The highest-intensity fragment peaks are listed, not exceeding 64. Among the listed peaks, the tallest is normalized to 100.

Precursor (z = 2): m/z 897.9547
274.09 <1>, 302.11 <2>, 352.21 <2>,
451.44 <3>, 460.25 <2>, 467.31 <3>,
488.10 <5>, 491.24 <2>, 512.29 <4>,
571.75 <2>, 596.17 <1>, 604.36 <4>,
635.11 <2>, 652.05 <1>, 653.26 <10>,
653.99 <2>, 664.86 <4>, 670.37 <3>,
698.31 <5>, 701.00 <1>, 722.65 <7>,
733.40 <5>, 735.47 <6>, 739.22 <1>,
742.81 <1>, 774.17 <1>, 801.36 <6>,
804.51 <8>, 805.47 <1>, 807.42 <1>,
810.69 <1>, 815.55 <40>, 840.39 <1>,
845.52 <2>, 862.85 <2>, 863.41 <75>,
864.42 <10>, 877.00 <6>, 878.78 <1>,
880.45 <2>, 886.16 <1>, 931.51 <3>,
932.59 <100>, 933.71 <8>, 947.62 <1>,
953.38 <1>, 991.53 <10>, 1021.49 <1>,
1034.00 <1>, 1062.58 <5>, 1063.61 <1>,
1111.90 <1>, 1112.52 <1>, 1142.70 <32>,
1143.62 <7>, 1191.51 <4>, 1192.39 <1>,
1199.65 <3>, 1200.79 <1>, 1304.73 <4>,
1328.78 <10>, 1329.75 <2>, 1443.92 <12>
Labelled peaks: 352.21 = y(2), 467.31 = y(3), 491.24 = b(1), 604.36 = b(2), 653.26 = y(5), 733.40 = b(3), 804.51 = b(4), 805.47 = b(4) isotope, 845.52 = y(7)-H2O, 863.41 = y(7), 864.42 = y(7) isotope, 932.59 = b(5), 933.71 = b(5) isotope, 991.53 = y(8), 1062.58 = y(9), 1063.61 = y(9) isotope, 1142.70 = b(7), 1143.62 = b(7) isotope, 1191.51 = y(10), 1192.39 = y(10) isotope, 1199.65 = b(8), 1200.79 = b(8) isotope, 1304.73 = y(11), 1328.78 = b(9), 1329.75 = b(9) isotope, 1443.92 = b(10)
Proposed sequence: [TMTpro]-WLEAQPIGEDWF
Reliability: confident
Formula: C80[13C]7H120N16[15N]2O23 | Precursor mass error: -0.0 ppm | Intensity explained: 72% | Bonds covered: 9 of 11 | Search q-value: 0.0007 | Protein: Rhodopsin kinase GRK1 (Grk1, Q9WVL4) | Location: 179-190 | Neutral mass: 1793.895 Da

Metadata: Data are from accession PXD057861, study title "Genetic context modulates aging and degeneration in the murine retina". Sample origin: Mus musculus. Sample conditions: material: retina; mixed conditions: nine mouse strains at 4, 12 and 18 months, both sexes, plus pooled carrier channel. Proteolytic enzyme: trypsin. Fragmentation: CID; instrument: Orbitrap Eclipse. Fragment m/z values are accurate only to about 0.5.